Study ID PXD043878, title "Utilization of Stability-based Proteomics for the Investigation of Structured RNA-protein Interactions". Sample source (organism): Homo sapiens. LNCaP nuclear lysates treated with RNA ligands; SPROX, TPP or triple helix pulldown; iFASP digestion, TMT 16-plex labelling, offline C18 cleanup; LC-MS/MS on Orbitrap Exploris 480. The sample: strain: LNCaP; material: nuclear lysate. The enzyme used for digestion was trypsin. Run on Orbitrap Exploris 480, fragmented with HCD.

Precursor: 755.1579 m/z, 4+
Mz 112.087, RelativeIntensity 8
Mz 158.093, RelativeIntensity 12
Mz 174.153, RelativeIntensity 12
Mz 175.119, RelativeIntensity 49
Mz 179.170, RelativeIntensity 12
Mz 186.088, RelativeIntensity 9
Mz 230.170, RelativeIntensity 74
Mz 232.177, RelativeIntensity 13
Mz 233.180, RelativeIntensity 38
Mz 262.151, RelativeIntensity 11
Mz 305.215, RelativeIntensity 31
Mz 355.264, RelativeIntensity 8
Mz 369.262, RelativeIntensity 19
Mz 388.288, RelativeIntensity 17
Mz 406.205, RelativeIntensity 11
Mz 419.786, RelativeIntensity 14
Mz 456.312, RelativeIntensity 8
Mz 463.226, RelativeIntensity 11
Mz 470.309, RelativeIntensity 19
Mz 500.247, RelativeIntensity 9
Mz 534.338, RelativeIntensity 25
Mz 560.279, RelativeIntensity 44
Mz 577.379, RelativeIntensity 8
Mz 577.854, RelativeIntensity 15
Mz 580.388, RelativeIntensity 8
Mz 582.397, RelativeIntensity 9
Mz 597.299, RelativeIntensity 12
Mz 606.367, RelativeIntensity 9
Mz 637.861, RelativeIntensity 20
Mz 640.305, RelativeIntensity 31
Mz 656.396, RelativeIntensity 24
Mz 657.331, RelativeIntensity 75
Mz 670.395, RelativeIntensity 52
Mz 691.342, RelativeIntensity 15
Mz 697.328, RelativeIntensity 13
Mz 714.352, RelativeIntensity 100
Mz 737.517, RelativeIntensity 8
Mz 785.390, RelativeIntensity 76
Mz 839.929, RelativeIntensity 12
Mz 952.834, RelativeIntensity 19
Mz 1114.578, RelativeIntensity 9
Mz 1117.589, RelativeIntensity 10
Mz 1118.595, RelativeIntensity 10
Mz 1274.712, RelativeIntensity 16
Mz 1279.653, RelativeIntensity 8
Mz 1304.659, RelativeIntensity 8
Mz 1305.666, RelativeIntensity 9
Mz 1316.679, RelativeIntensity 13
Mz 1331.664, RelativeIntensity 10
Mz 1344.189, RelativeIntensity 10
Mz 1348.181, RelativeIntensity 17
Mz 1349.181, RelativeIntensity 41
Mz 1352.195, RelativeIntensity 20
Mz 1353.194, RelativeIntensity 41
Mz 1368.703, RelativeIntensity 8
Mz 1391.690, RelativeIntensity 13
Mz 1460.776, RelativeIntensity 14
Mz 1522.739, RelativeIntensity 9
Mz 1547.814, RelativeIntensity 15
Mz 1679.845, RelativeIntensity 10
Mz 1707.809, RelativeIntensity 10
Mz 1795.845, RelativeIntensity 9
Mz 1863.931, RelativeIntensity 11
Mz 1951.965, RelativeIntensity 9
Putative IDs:
* (+304.21)-K(+304.21)TTQSGQMSGEGK(+304.21)AGPPGGSSR - 0.99
Mods: a TMTpro tag on the N-terminus, a TMTpro tag on K1 and a TMTpro tag on K13
Calculated monoisotopic mass: 3016.6182 Da
Precursor error: -5.2 ppm
Bond coverage: 18 of 21
Ions assigned: 714.352 y8+, 785.390 y9+, 657.331 y7+, 670.395 b7++, 175.119 y1+, 560.279 y6+, 305.215 intact tag, 640.305 y7-NH3+, 534.338 b4++, 637.861 y11++, 470.309 b3++, 369.262 b1++, 1274.712 y11+, 577.854 b5++, 1547.814 y14+, 419.786 b2++, 1460.776 y13+, 697.328 y8-NH3+, 158.093 y1-NH3+, 839.929 y15++, 406.205 y4+, 463.226 y5+, 1863.931 y17+, 262.151 y2+, 186.088 int GQ, 606.367 b6++, 737.517 b1+, 112.087 imm(R-NH3)